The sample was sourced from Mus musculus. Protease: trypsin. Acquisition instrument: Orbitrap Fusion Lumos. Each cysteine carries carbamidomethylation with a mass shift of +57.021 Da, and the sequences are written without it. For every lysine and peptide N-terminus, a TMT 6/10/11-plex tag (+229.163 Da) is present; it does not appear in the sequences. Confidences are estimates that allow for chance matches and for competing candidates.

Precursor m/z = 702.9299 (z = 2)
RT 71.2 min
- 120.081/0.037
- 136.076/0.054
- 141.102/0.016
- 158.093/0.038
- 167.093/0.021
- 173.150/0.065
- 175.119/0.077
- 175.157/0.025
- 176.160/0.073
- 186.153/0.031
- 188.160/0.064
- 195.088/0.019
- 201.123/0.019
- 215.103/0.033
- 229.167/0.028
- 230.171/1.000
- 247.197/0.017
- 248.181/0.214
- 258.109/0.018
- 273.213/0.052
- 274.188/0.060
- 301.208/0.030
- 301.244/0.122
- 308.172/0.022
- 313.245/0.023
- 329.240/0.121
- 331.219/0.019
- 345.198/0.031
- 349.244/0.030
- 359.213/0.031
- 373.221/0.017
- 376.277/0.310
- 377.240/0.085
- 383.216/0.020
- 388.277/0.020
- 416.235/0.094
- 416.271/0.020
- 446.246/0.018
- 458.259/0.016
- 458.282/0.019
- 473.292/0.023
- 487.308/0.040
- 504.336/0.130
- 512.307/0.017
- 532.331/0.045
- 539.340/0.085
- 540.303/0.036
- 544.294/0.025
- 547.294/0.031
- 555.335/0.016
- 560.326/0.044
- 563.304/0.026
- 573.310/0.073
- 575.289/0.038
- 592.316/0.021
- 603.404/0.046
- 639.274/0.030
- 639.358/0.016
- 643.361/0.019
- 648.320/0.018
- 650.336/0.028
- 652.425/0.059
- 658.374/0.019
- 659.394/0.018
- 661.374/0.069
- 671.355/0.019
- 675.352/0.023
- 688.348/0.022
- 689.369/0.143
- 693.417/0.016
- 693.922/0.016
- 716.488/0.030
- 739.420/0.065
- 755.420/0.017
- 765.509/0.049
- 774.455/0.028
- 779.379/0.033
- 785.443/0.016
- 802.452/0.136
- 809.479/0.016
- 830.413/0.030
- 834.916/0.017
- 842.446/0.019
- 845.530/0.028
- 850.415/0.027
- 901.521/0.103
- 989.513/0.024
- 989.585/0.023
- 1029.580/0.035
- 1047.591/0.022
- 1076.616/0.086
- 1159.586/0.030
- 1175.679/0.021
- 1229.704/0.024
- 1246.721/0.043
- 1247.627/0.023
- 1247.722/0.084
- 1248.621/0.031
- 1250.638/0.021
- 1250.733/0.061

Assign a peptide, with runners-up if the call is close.
VSGSELVQK, firm

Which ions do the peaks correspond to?
230.171 (whole tag), 301.244 (a1), 329.240 (b1), 376.277 (y1), 388.277 (a2), 416.271 (b2), 473.292 (b3), 487.308 (y2-NH3), 504.336 (y2), 532.331 (a4), 560.326 (b4), 603.404 (y3), 661.374 (a5), 671.355 (b5-H2O), 689.369 (b5), 693.922 (p-H2O++), 716.488 (y4), 774.455 (a6), 802.452 (b6), 845.530 (y5), 901.521 (b7), 989.585 (y7), 1029.580 (b8), 1076.616 (y8)